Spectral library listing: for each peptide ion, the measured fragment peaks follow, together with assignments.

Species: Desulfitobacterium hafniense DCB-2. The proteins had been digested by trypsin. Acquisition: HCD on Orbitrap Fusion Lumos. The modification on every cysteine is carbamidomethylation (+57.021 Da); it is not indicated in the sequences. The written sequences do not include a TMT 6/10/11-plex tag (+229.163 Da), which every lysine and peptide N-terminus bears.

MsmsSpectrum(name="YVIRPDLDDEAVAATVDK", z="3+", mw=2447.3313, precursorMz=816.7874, peak_list=[
    (171.113, 76, "internal AV"),
    (173.129, 92),
    (176.160, 57),
    (178.253, 70),
    (188.160, 95),
    (213.088, 144, "internal PD"),
    (218.151, 73),
    (230.171, 999, "intact tag"),
    (253.167, 60),
    (333.178, 53),
    (345.199, 64),
    (365.240, 96, "a1"),
    (376.277, 940, "y1"),
    (381.249, 78, "b4++"),
    (393.235, 249, "b1"),
    (441.200, 111, "internal PDLD"),
    (451.297, 100),
    (464.310, 74, "a2"),
    (487.289, 531, "b6++"),
    (491.305, 491, "y2"),
    (556.227, 105, "internal PDLDD"),
    (590.374, 296, "y3"),
    (601.345, 346, "b8++"),
    (605.389, 225, "b3"),
    (622.415, 53),
    (622.867, 58),
    (658.859, 698, "b9++"),
    (691.422, 328, "y4"),
    (709.383, 200),
    (716.469, 55),
    (719.469, 98),
    (723.381, 488, "b10++"),
    (744.463, 448, "b4-NH3"),
    (744.902, 167),
    (745.403, 170),
    (758.899, 525, "b11++"),
    (761.491, 74, "b4"),
    (762.460, 308, "y5"),
    (794.436, 147),
    (794.938, 158),
    (801.373, 76),
    (808.435, 254, "b12++"),
    (833.497, 350, "y6"),
    (843.952, 159, "b13++"),
    (844.454, 185, "b13++ isotope"),
    (879.973, 64),
    (932.565, 90, "y7"),
    (956.544, 232, "b6-NH3"),
    (973.571, 188, "b6"),
    (1043.557, 65),
    (1044.557, 95),
    (1132.646, 76, "y9"),
    (1146.116, 61),
    (1158.583, 81),
    (1159.584, 130),
    (1162.593, 72),
    (1201.683, 125, "b8"),
    (1299.686, 53, "b9-NH3"),
    (1316.710, 241, "b9"),
    (1445.753, 110, "b10"),
    (1488.795, 89, "a11"),
    (1516.791, 100, "b11"),
    (1587.865, 78),
    (1588.867, 93)
])
ID confidence: 0.99